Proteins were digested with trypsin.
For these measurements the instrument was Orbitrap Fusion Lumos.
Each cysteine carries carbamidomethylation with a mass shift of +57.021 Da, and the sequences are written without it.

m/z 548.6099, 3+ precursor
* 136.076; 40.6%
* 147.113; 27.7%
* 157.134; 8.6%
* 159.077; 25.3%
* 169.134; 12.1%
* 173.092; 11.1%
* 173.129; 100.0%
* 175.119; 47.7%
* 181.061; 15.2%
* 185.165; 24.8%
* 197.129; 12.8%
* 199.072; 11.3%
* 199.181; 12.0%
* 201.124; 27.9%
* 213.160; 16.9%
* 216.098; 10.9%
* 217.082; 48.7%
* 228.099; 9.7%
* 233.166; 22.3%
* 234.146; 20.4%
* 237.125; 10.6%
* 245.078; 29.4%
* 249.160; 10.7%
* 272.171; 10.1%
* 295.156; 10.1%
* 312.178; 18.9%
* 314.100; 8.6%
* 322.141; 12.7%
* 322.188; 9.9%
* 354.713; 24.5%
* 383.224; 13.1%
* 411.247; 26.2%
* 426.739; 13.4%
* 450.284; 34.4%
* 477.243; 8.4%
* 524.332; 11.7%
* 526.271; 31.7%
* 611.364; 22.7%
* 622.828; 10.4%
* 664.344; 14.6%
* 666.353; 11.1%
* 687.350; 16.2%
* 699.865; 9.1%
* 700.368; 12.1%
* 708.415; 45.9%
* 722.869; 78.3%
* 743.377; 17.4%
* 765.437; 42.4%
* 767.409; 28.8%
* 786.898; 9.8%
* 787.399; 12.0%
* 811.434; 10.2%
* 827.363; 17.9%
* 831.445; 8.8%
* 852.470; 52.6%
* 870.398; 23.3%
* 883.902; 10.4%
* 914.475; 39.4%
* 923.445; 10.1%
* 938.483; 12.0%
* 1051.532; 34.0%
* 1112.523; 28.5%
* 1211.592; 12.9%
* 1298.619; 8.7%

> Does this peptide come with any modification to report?
None.

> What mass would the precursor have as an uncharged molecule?
Applying (m/z − 1.00728) × 3 yields 1642.808 Da.

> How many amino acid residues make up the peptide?
Residues: 14.

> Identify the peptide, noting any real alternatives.
- ASSAYIHFTTDFRK, probability 99%

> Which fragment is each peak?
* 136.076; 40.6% Y immonium
* 147.113; 27.7% y1+
* 157.134; 8.6% none
* 159.077; 25.3% b2+
* 169.134; 12.1% none
* 173.092; 11.1% none
* 173.129; 100.0% none
* 175.119; 47.7% none
* 181.061; 15.2% none
* 185.165; 24.8% none
* 197.129; 12.8% none
* 199.072; 11.3% none
* 199.181; 12.0% none
* 201.124; 27.9% none
* 213.160; 16.9% none
* 216.098; 10.9% none
* 217.082; 48.7% none
* 228.099; 9.7% b3-H2O+
* 233.166; 22.3% none
* 234.146; 20.4% none
* 237.125; 10.6% none
* 245.078; 29.4% none
* 249.160; 10.7% none
* 272.171; 10.1% none
* 295.156; 10.1% none
* 312.178; 18.9% none
* 314.100; 8.6% none
* 322.141; 12.7% internal SAY
* 322.188; 9.9% none
* 354.713; 24.5% none
* 383.224; 13.1% none
* 411.247; 26.2% none
* 426.739; 13.4% none
* 450.284; 34.4% y3+
* 477.243; 8.4% none
* 524.332; 11.7% none
* 526.271; 31.7% y8++
* 611.364; 22.7% none
* 622.828; 10.4% none
* 664.344; 14.6% y10++
* 666.353; 11.1% y5+
* 687.350; 16.2% none
* 699.865; 9.1% y11++
* 700.368; 12.1% y11++ isotope
* 708.415; 45.9% none
* 722.869; 78.3% none
* 743.377; 17.4% y12++
* 765.437; 42.4% none
* 767.409; 28.8% y6+
* 786.898; 9.8% y13++
* 787.399; 12.0% y13++ isotope
* 811.434; 10.2% none
* 827.363; 17.9% none
* 831.445; 8.8% none
* 852.470; 52.6% none
* 870.398; 23.3% none
* 883.902; 10.4% none
* 914.475; 39.4% y7+
* 923.445; 10.1% none
* 938.483; 12.0% none
* 1051.532; 34.0% y8+
* 1112.523; 28.5% none
* 1211.592; 12.9% none
* 1298.619; 8.7% none